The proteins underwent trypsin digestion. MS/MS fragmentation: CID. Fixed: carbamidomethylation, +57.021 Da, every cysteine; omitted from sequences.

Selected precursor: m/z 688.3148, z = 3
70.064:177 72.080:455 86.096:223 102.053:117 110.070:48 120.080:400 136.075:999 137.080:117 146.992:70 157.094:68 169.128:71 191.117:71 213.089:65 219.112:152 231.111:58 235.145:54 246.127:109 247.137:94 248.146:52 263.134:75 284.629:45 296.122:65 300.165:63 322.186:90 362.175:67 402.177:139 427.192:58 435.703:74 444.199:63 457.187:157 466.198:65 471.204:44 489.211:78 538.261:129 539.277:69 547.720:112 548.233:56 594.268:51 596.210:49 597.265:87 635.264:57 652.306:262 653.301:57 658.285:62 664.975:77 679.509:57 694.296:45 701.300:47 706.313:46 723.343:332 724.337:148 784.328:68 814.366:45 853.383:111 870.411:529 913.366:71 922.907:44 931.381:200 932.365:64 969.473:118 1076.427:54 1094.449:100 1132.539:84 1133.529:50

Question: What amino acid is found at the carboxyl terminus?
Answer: R = arginine.

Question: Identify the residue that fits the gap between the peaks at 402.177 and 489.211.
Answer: The observed gap, 87.034, agrees with the residue mass of serine (S), 87.032.

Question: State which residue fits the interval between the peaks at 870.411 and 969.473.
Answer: Gap: 99.062 | Match: valine (V) | Residue mass: 99.068

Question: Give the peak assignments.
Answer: 322.186 (y2 +FR) | 538.261 (y4 +SE) | 652.306 (y5 +N) | 723.343 (y6 +A) | 362.175 (y6++) | 870.411 (y7 +F) | 435.703 (y7++) | 969.473 (y8 +V) | 1132.539 (y9 +Y) | 402.177 (b3 +CIQ) | 489.211 (b4 +S) | 701.300 (b6 +PD) | 931.381 (b8 +TE) | 1094.449 (b9 +Y) | 706.313 (y6-NH3) | 853.383 (y7-NH3) | 427.192 (y7-NH3++) | 471.204 (b4-H2O) | 784.328 (b7-H2O) | 913.366 (b8-H2O) | 1076.427 (b9-H2O) | 246.127 (a2) | 191.117 (internal FA-CO) | 219.112 (internal FA) | 70.064 (imm(P)) | 72.080 (imm(V)) | 86.096 (imm(L/I)) | 120.080 (imm(F)) | 136.075 (imm(Y)) | 137.080 (imm(Y) isotope)

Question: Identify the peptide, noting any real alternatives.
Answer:
1. CIQSPDTEYVFANSEFR, high, 99%

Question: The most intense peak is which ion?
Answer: mz=136.075; ion=imm(Y); description=the immonium ion of tyrosine

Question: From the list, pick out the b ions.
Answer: b3, b4, b6, b8 and b9.